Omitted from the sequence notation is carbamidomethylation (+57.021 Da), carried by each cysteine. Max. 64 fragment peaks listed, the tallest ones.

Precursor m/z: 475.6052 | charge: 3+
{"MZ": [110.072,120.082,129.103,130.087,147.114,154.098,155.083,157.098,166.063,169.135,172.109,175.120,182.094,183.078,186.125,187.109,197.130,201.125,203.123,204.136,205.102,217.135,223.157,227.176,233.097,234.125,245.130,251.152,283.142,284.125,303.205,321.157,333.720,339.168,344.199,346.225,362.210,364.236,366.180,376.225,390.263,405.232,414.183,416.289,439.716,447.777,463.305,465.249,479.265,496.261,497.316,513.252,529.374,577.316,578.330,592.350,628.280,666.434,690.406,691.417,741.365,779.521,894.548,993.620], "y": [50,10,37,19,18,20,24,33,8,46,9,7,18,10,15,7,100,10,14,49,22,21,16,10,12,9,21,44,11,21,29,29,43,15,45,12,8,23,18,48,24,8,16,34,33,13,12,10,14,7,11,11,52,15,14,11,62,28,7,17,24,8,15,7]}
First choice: QATMVDIHILVGK - near certain, 99%
Backbone bonds with an ion: 9 of 12 | Protein: Amine oxidase [copper-containing] 2 (AOC2, O75106)
Matched peaks: b(6)-H2O at 628.280, y(5) at 529.374, immonium H at 110.072, y(2) at 204.136, int(IH) at 251.152, y(6)(2+) at 333.720, y(1)-H2O at 129.103, y(4) at 416.289, int(VG) at 157.098, b(8)-H2O(2+) at 439.716, y(3) at 303.205, y(6) at 666.434, b(7)-H2O at 741.365, y(7)(2+) at 390.263, int(IHI) at 364.236, int(TM-CO) at 205.102, b(3)-NH3 at 284.125, y(1)-NH3 at 130.087, int(DIH) at 366.180, y(1) at 147.114, b(2)-H2O at 182.094, int(IH-CO) at 223.157, b(4)-H2O at 414.183, y(2)-H2O at 186.125, y(8) at 894.548, int(DIHI) at 479.265, y(8)(2+) at 447.777, int(TM) at 233.097, int(HILV) at 463.305, b(3)-H2O at 283.142, y(9)(2+) at 497.316, b(5)-H2O at 513.252, int(VDIH) at 465.249, b(2)-NH3 at 183.078, int(IL) at 227.176, a(2) at 172.109, y(7) at 779.521, y(2)-NH3 at 187.109, y(9) at 993.620, b(9)-H2O(2+) at 496.261

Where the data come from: The sample is from Homo sapiens. Fragmentation | HCD.